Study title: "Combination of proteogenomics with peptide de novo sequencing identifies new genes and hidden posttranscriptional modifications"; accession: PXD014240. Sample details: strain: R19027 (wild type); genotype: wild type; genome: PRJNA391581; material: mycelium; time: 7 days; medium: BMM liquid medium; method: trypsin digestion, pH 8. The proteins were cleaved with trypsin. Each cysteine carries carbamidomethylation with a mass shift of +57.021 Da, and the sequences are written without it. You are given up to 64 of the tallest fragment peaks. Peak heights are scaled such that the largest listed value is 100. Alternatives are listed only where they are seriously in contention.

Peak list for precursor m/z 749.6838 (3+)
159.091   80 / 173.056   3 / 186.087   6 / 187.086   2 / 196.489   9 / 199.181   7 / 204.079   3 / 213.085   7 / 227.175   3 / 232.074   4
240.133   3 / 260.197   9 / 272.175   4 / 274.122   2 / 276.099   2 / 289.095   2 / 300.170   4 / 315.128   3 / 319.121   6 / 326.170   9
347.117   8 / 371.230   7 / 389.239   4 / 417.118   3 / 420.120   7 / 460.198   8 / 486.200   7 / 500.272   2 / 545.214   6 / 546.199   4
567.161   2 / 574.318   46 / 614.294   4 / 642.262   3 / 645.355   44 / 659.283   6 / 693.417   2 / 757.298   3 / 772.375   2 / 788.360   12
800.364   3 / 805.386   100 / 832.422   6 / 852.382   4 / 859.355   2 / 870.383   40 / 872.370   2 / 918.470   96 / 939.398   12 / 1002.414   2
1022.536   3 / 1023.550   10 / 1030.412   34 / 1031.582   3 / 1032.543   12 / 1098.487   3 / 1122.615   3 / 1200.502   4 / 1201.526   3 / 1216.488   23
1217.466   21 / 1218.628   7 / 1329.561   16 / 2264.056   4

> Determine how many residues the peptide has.
Its length is 19 residues.

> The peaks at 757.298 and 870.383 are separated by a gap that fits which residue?
The observed gap, 113.085, agrees with the residue mass of leucine or isoleucine (L/I), 113.084.

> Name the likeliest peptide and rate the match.
GDDEKPDICWLLCAGQELK
Certainty: very high, 99%

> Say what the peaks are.
159.091 -> immonium W | 173.056 -> b2 | 186.087 -> GQ internal | 199.181 -> LL-CO internal | 204.079 -> CA-CO internal | 213.085 -> PD internal | 227.175 -> LL internal | 232.074 -> CA internal | 260.197 -> y2 | 272.175 -> WL-CO internal | 274.122 -> IC internal | 289.095 -> CAG internal | 300.170 -> WL internal | 315.128 -> GQE internal | 319.121 -> CW-CO internal | 326.170 -> PDI internal | 347.117 -> CW internal | 371.230 -> y3-H2O | 389.239 -> y3 | 417.118 -> b4 | 460.198 -> ICW internal | 486.200 -> PDIC internal | 500.272 -> y4-NH3 | 545.214 -> b5 | 574.318 -> y5 | 645.355 -> y6 | 757.298 -> b7 | 788.360 -> y7-NH3 | 805.386 -> y7 | 852.382 -> b8-H2O | 870.383 -> b8 | 918.470 -> y8 | 1002.414 -> a9 | 1030.412 -> b9 | 1216.488 -> b10 | 1329.561 -> b11